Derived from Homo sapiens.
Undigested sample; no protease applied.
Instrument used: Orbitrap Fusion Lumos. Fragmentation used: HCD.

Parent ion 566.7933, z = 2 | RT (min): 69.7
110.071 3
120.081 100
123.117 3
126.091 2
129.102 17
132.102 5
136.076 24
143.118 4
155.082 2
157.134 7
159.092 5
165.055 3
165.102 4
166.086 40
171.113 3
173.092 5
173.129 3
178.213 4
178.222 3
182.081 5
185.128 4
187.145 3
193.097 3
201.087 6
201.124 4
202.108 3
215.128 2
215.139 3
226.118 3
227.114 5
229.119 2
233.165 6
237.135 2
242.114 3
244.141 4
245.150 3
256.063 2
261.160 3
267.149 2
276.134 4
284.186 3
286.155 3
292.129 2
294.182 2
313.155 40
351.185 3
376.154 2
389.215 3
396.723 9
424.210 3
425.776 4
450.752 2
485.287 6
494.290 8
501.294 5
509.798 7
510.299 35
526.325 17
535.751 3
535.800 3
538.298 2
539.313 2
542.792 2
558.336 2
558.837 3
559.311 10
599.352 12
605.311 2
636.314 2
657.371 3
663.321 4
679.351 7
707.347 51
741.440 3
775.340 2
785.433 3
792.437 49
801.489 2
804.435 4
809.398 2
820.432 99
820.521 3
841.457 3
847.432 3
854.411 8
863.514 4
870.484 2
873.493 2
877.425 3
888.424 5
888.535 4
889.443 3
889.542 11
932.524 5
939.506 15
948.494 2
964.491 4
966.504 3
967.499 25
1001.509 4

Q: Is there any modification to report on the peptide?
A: The answer is no.

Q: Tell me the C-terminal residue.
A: F (phenylalanine).

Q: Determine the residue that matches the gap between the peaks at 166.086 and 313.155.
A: Spacing 147.069 -> phenylalanine (F), residue mass 147.068.

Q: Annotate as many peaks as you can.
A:
166.086,y1 +F
313.155,y2 +F
841.457,y7
292.129,b2 +YQ
636.314,b5 +RST
707.347,b6 +A
820.432,b7 +I
967.499,b8 +F
679.351,a6
792.437,a7
939.506,a8
155.082,int(TA-H2O)
157.134,int(AI-CO)
173.092,int(TA)
185.128,int(AI)
233.165,int(IF-CO)
244.141,int(RS)
261.160,int(IF)
120.081,F immonium
136.076,Y immonium

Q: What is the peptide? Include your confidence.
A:
1. YQRSTAIFF (confidence 98%)

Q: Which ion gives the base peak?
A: m/z 120.081, ion F immonium, the immonium ion of phenylalanine.

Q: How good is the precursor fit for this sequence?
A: Calculation gives m/z 566.7929, hence an error of +0.7 ppm.

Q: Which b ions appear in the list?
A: b2, b5, b6, b7 and b8.

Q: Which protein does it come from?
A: Cation-independent mannose-6-phosphate receptor (IGF2R, P11717), residues 1323 to 1331.